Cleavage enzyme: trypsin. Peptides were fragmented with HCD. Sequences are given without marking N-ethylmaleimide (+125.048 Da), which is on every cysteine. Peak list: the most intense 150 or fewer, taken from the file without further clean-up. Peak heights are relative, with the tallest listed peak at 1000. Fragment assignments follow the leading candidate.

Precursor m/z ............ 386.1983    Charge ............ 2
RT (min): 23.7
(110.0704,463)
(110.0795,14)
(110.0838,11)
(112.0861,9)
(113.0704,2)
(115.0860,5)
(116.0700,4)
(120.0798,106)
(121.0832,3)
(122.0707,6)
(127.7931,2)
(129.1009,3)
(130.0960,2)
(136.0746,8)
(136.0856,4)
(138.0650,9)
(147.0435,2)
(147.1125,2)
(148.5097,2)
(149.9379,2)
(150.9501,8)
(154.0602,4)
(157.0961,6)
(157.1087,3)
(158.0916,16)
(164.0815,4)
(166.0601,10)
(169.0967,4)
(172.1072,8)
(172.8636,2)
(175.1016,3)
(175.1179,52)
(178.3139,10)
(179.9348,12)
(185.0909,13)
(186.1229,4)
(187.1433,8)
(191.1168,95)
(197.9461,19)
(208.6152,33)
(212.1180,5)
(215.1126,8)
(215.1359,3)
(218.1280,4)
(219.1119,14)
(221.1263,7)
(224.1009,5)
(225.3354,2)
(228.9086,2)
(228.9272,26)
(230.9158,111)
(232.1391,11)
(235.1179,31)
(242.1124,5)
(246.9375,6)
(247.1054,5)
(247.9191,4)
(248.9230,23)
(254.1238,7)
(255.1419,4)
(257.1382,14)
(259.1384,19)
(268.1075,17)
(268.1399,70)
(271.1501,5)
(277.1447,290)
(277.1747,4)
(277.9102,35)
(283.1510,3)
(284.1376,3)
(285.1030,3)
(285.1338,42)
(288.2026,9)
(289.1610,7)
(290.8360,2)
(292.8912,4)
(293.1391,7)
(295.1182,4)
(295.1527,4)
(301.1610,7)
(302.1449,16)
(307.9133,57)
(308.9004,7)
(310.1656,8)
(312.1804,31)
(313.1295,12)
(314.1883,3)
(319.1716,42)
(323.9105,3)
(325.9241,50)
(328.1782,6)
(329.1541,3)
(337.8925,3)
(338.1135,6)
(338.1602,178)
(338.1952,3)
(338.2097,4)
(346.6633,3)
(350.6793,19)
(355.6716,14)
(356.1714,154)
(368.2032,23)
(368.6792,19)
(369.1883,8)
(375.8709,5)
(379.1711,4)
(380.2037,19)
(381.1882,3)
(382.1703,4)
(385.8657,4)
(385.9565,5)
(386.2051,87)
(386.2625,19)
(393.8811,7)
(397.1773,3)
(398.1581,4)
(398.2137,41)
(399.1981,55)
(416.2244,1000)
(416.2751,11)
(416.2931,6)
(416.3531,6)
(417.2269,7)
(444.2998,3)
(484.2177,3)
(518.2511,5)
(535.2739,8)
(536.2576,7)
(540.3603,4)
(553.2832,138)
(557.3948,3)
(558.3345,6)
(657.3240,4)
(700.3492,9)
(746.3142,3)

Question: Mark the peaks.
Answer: 175.1179 y1, 232.1391 y2, 319.1716 y3, 416.2244 y4, 208.6152 y4++, 553.2832 y5, 277.1447 y5++, 700.3492 y6, 350.6793 y6++, 219.1119 b2, 356.1714 b3, 157.1087 y1-H2O, 158.0916 y1-NH3, 215.1126 y2-NH3, 301.1610 y3-H2O, 302.1449 y3-NH3, 398.2137 y4-H2O, 399.1981 y4-NH3, 535.2739 y5-H2O, 536.2576 y5-NH3, 268.1399 y5-H2O++, 338.1602 b3-H2O, 191.1168 a2, 328.1782 a3, 157.0961 internal PS-CO, 185.0909 internal PS, 224.1009 internal PSG-H2O, 235.1179 internal HP, 242.1124 internal PSG, 257.1382 internal FH-CO, 285.1338 internal FH, 379.1711 internal HPSG, 110.0704 imm. H, 112.0861 imm. R-NH3, 120.0798 imm. F, 121.0832 imm. F M+1

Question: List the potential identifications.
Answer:
1. AFHPSGR: confident, 99%

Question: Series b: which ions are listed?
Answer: b2 and b3.

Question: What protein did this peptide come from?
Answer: RHTO0S13e02454g1_1 (RHTO0S_13e02454g, A0A061BBW7, Rhodotorula toruloides), residues 278 to 284 (other genes whose proteins hold it: 3).

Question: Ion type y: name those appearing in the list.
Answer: y1, y2, y3, y4, y5 and y6.

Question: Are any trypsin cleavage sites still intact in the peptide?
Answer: No, none.